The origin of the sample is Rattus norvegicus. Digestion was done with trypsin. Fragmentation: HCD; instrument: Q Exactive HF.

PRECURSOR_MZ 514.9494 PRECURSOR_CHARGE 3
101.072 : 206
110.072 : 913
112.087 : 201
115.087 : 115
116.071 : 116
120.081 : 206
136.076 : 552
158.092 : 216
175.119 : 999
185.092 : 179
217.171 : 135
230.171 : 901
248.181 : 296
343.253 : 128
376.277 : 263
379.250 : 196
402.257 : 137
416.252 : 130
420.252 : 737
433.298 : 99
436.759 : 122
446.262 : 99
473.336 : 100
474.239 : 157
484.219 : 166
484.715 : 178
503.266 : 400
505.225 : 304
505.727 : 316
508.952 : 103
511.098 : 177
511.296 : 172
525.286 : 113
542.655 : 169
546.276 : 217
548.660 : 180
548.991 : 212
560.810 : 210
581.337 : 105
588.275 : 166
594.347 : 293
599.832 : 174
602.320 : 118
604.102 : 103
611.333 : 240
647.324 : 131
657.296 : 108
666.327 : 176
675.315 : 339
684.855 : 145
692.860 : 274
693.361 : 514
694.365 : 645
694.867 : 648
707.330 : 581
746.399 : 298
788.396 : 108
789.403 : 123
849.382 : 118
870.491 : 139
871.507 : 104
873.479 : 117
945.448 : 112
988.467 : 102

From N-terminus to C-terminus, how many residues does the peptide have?
9 amino acid residues.

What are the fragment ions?
175.119	y1 +R
599.832	y8^2
416.252	b3^2 +[TMT6plex]-DK[TMT6plex]E
525.286	b5^2 +MS
560.810	b6^2 +A
611.333	b7^2 +T
684.855	b8^2 +F
158.092	y1-17
602.320	b7-18^2
508.952	precursor-18^3
112.087	R-17 immonium
120.081	F immonium
230.171	intact tag

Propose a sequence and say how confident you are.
{"[TMT6plex]-DK[TMT6plex]EMSATFR": "95%"}

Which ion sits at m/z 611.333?
The signal at m/z 611.333 corresponds to b7^2, namely the first 7 residues (DKEMSAT), charge 2+.

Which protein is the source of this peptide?
Lysophosphatidic acid receptor 1 (Lpar1, P61794), residues 315 to 323.

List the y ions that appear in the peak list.
y1 and y8.